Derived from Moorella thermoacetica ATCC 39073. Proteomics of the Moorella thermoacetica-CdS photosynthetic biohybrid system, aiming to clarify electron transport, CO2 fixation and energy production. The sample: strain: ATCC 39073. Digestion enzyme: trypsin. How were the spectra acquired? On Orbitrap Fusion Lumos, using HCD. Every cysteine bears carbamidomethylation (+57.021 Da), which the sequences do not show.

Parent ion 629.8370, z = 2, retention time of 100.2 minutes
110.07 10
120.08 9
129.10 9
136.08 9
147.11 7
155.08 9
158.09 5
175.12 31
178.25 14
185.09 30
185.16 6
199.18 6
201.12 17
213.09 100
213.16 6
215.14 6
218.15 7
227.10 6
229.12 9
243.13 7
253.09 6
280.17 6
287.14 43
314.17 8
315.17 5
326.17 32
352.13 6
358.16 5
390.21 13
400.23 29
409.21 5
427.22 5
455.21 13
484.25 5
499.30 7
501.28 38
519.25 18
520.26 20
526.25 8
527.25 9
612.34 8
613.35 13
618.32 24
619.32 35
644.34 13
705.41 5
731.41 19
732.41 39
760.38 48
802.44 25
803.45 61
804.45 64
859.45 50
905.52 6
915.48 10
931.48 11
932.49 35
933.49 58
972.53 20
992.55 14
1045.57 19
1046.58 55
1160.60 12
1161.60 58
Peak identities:
175.12  y1
501.28  y5
315.17  y6^2+
760.38  y7
859.45  y8
972.53  y9
287.14  b2
400.23  b3
158.09  y1-NH3
484.25  y5-NH3
Possible sequences:
* (ac)-MIIVMQPGATR (prob. 99%)
PTMs: acetylation on the N-terminus; Theoretical neutral mass: 1257.6573 Da; Intensity explained: 21%; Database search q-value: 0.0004; Order taken from the database: M1-I2, P7-T10